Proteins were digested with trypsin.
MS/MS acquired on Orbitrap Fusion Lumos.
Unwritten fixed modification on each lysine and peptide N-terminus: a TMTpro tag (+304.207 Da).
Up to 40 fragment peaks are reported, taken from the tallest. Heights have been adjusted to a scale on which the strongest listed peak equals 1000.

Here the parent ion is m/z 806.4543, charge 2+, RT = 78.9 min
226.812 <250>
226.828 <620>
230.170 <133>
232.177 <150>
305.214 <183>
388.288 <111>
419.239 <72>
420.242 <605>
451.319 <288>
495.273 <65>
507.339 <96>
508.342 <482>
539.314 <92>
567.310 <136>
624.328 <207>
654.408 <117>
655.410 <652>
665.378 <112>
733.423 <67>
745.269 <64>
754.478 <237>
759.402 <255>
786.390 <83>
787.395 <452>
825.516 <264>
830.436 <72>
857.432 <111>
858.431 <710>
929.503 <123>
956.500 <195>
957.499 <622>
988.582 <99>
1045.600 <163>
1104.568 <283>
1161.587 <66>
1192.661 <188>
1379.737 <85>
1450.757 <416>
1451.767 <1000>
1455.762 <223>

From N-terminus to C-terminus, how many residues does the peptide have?
9 residues.

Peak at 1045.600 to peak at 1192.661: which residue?
Subtraction gives 147.061, which matches the residue mass of phenylalanine (F) (147.068).

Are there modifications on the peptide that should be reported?
Nope.

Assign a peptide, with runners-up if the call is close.
DFGYAVFGK
Posterior probability: 99%
Lower-ranked matches: none found

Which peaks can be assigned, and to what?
[(858.43, "b5"), (655.41, "y3"), (957.50, "b6"), (420.24, "b1"), (508.34, "y2"), (787.40, "b4"), (451.32, "y1"), (1104.57, "b7"), (825.52, "y5"), (759.40, "a4"), (754.48, "y4"), (624.33, "b3"), (1192.66, "y8"), (305.21, "whole tag"), (1045.60, "y7"), (567.31, "b2"), (929.50, "a6"), (988.58, "y6"), (539.31, "a2"), (830.44, "a5"), (1161.59, "b8")]

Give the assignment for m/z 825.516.
The peak at m/z 825.516 is y5: the last 5 residues (AVFGK), charge 1+.